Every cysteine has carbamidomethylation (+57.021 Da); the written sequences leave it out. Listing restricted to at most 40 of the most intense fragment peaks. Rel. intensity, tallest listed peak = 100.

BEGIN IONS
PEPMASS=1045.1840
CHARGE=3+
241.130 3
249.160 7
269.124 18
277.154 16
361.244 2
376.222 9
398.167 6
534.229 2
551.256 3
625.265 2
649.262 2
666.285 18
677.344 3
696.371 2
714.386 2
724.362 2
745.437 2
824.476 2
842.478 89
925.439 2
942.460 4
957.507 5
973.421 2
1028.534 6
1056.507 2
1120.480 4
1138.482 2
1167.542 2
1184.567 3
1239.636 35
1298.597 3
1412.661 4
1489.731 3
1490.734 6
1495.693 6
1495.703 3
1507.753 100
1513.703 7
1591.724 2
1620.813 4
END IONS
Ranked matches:
1. IYVFNSFANQNNTIPGNPNADPPTWTLK (confidence 0.99)
Modifications: none
Calculated mass: 3132.5305 Da
From protein: SWI/SNF complex component SNF12 homolog (At5g14170, Q9FMT4)
Residues: 203-230
Neutral mass: 3132.530 Da
Residues the ladder does not order: I1-Y2, F4-S6, F7-A8, P15-G16, P18-N19, P23-W25, T26-K28
Assigned peaks:
a2: 249.16
internal-PGN: 269.12
b2: 277.15
y3: 361.24
b3: 376.22
internal-PNAD: 398.17
internal-PGNPNA: 551.26
y12++: 677.34
a6: 696.37
b6: 724.36
y6: 745.44
y7-H2O: 824.48
y7: 842.48
b8-NH3: 925.44
b8: 942.46
y8: 957.51
y9: 1028.53
b9: 1056.51
b10-NH3: 1167.54
b10: 1184.57
y11: 1239.64
b11: 1298.60
b12: 1412.66
y14-H2O: 1489.73
y14-NH3: 1490.73
b13-H2O: 1495.69
y14: 1507.75
b13: 1513.70
y15: 1620.81

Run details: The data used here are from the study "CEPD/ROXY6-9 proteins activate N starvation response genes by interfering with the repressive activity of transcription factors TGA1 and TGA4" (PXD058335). organism=Arabidopsis thaliana. Recorded for this sample: strain: Col-0; material: root; treatment: biotin 150 µM, 1 h; extract: streptavidin pull-down of biotinylated proteins. Protease for the digest: trypsin. Source instrument: Q Exactive HF. Where isotope peaks gave a fragment's charge, it was converted to its singly charged m/z.